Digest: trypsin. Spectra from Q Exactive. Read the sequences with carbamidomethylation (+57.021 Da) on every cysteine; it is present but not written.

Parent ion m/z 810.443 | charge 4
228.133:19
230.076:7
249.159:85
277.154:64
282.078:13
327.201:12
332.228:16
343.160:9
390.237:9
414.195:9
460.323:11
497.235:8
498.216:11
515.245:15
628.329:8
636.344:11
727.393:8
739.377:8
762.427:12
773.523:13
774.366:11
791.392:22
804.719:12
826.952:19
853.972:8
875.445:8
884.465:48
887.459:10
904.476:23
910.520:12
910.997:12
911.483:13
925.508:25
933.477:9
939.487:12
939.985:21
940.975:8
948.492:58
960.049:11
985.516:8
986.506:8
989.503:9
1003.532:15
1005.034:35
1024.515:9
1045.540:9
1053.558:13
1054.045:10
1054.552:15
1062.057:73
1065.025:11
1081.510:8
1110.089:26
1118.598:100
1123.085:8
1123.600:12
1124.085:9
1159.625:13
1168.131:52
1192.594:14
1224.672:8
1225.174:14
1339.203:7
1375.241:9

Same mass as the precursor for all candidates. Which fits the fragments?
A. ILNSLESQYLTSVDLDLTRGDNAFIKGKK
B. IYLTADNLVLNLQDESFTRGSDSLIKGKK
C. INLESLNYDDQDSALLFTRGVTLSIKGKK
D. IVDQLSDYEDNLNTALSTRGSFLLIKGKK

Select B (IYLTADNLVLNLQDESFTRGSDSLIKGKK). Matched b and y ion counts: 3 for A, 17 for B, 4 for C and 2 for D.

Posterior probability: 90%
Matched peaks:
NL internal 228.133
DN internal 230.076
a(2) 249.159
b(2) 277.154
NLV internal 327.201
y(3) 332.228
DNL internal 343.160
b(3) 390.237
ADNL internal 414.195
y(4) 460.323
y(14)²⁺ 762.427
y(7) 773.523
b(7)-NH3 774.366
b(7) 791.392
y(15)²⁺ 826.952
y(16)²⁺ 884.465
b(8) 904.476
y(17)-H2O²⁺ 939.487
y(17)-NH3²⁺ 939.985
y(17)²⁺ 948.492
y(18)²⁺ 1005.034
y(19)²⁺ 1062.057
y(20)-NH3²⁺ 1110.089
y(20)²⁺ 1118.598
y(21)-NH3²⁺ 1159.625
y(21)²⁺ 1168.131
y(22)²⁺ 1224.672
y(22)²⁺ iso1 1225.174
y(24)²⁺ 1339.203